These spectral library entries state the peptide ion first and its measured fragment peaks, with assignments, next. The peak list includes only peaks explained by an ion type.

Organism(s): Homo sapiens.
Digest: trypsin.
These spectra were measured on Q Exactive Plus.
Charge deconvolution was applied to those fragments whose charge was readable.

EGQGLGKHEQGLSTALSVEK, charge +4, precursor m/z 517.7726
(101.071,6%) = Q immonium; (102.055,7%) = a1; (110.071,2%) = H immonium
(129.102,11%) = y1-H2O; (130.086,5%) = y1-NH3; (143.118,3%) = int(GL-CO)
(145.097,4%) = int(TA-CO); (147.113,14%) = y1; (157.133,6%) = int(AL-CO)
(159.113,8%) = int(SV-CO); (169.060,4%) = b2-H2O; (171.113,2%) = int(GL)
(173.092,2%) = int(TA); (173.128,3%) = int(LS-CO); (185.128,3%) = int(AL)
(186.087,6%) = int(GQ); (187.108,7%) = int(SV); (201.123,5%) = int(LS)
(231.632,4%) = y4++; (258.144,18%) = y2-H2O; (276.155,21%) = y2
(297.119,12%) = b3-H2O; (315.129,4%) = b3; (316.149,3%) = int(SVE)
(354.140,14%) = b4-H2O; (375.223,15%) = y3; (462.255,100%) = y4
(467.224,8%) = b5-H2O; (557.332,4%) = y5-H2O; (561.268,4%) = b11++
(575.340,71%) = y5; (646.379,27%) = y6; (834.456,5%) = y8
(1103.522,18%) = b11-H2O; (1206.620,7%) = a12; (1216.603,15%) = b12-H2O
(1234.619,16%) = b12; (1303.638,25%) = b13-H2O; (1321.651,14%) = b13
(1404.684,31%) = b14-H2O; (1422.695,12%) = b14; (1475.721,18%) = b15-H2O
Confidence: 99%

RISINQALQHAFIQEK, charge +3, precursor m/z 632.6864
(101.071,2%) = Q immonium; (110.071,4%) = H immonium; (120.081,1%) = F immonium
(129.102,3%) = y1-H2O; (130.086,2%) = y1-NH3; (147.113,3%) = y1
(258.144,2%) = y2-H2O; (276.155,1%) = y2; (584.348,1%) = b5
(626.687,1%) = prec-H2O+++; (664.365,3%) = y5; (712.410,5%) = b6
(735.402,4%) = y6; (783.447,10%) = b7; (872.463,9%) = y7
(896.534,3%) = b8; (983.495,1%) = y8-NH3; (1000.520,2%) = y8
(1024.588,5%) = b9; (1133.654,1%) = a10; (1161.648,4%) = b10
(1232.683,6%) = b11; (1379.753,8%) = b12; (1492.835,5%) = b13
(1620.896,4%) = b14; (1749.932,3%) = b15; (1896.043,100%) = prec
Confidence: 99%

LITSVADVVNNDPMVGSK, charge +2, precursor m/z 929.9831
(199.181,18%) = a2; (227.175,18%) = b2; (291.166,48%) = y3
(390.233,10%) = y4; (397.241,14%) = b4-H2O; (496.320,10%) = b5-H2O
(618.324,69%) = y6; (961.434,43%) = y9; (1060.492,47%) = y10
(1159.559,11%) = y11; (1274.592,43%) = y12; (1345.630,100%) = y13
Confidence: 99%